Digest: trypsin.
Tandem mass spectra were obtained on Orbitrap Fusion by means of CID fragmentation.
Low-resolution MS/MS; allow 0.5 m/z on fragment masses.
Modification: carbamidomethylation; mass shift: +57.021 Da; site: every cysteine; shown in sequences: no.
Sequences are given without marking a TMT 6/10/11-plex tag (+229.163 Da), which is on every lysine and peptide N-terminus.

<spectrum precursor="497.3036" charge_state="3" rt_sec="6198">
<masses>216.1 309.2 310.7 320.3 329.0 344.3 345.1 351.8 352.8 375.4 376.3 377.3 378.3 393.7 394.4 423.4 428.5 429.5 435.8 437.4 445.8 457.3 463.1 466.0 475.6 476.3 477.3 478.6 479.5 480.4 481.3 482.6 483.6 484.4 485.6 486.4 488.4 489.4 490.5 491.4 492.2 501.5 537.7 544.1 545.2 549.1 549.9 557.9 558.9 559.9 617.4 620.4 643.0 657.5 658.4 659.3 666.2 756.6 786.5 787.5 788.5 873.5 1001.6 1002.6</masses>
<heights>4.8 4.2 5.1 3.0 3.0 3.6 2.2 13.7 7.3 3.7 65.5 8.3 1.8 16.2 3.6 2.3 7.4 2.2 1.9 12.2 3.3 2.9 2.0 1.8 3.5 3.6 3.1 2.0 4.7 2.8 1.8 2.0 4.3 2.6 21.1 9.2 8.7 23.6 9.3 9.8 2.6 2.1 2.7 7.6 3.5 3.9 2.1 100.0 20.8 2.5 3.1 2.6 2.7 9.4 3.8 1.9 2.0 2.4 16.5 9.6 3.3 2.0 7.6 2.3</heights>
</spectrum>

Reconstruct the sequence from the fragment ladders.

The precursor at m/z 497.3036 with charge 3+ has a neutral mass of 1488.889 Da.

The y series is read from the C-terminus and starts from water plus a proton (19.018):
y1 376.3: +357.3 = K(+229.16)
y2 489.4: +113.1 = L/I
y3 617.4: +128.0 = Q
Last y ion to MH+: 872.5 = a gap, not read here

From a start of one proton (1.007), the b ions read from the N-terminal end:
b1 344.3: +343.3 = N with the terminal +229.16
b2 457.3: +113.0 = L/I
b4 657.5: +200.2 = a gap consistent with A + E, or L/I + S, or T + V
b5 786.5: +129.0 = E
b6 873.5: +87.0 = S
b7 1001.6: +128.1 = Q
From the end of the b ladder to the whole peptide (MH+, less water): 470.3 = a gap consistent with K(+229.16) + L/I

Combined: NL{200.2}ESQLK. These steps give only the mass of each gap. Each L may be isoleucine.

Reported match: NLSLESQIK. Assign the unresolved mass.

Gap 200.2 -> SL (200.116)
Peptide mass: 1488.892 Da (calculated).

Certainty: near certain
Annotation:
m/z 376.3: y1
m/z 489.4: y2
m/z 617.4: y3
m/z 309.2: y3²⁺
m/z 344.3: b1
m/z 457.3: b2
m/z 657.5: b4
m/z 786.5: b5
m/z 393.7: b5²⁺
m/z 873.5: b6
m/z 437.4: b6²⁺
m/z 1001.6: b7
m/z 501.5: b7²⁺
m/z 557.9: b8²⁺
m/z 491.4: precursor-H2O³⁺
m/z 377.3: y1 iso1
m/z 490.5: y2 iso1
m/z 658.4: b4 iso1
m/z 787.5: b5 iso1
m/z 1002.6: b7 iso1